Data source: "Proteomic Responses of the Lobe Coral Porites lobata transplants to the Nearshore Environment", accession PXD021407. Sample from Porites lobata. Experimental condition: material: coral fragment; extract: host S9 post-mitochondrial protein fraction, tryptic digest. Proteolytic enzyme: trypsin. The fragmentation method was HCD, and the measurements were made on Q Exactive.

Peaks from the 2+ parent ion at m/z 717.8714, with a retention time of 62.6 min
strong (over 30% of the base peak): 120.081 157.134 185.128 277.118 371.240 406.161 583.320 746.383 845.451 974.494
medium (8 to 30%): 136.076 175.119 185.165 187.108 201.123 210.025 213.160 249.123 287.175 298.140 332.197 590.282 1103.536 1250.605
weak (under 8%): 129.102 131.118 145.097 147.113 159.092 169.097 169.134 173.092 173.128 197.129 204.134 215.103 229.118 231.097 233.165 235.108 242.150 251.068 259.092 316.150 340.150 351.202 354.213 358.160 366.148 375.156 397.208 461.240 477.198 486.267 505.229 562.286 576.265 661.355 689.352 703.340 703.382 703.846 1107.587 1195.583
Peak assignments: 175.12 [y1], 371.24 [y3], 486.27 [y4], 583.32 [y5], 746.38 [y6], 845.45 [y7], 974.49 [y8], 1103.54 [y9], 1250.61 [y10], 185.13 [b2], 332.20 [b3], 461.24 [b4], 590.28 [b5], 689.35 [b6], 354.21 [y3-NH3], 157.13 [a2], 562.29 [a5], 661.36 [a6], 169.13 [int PV-CO], 197.13 [int PV], 201.12 [int EV-CO], 229.12 [int EV], 231.10 [int EE-CO], 249.12 [int FE-CO], 259.09 [int EE], 277.12 [int FE], 340.15 [int EEV-H2O], 358.16 [int EEV], 406.16 [int FEE], 505.23 [int FEEV], 120.08 [immonium F], 136.08 [immonium Y]
Ranking:
#1 AIFEEVYPDPVR: 0.90
Modified residues: none
Molecular formula: C67H99N15O20
Theoretical neutral mass: 1433.7191 Da
Error: +6.4 ppm
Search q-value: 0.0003
Source protein: Alanine--tRNA ligase (PLOB_00031573, A0ABN8P182)
Protein positions: 713-724
Protein's organism: Porites lobata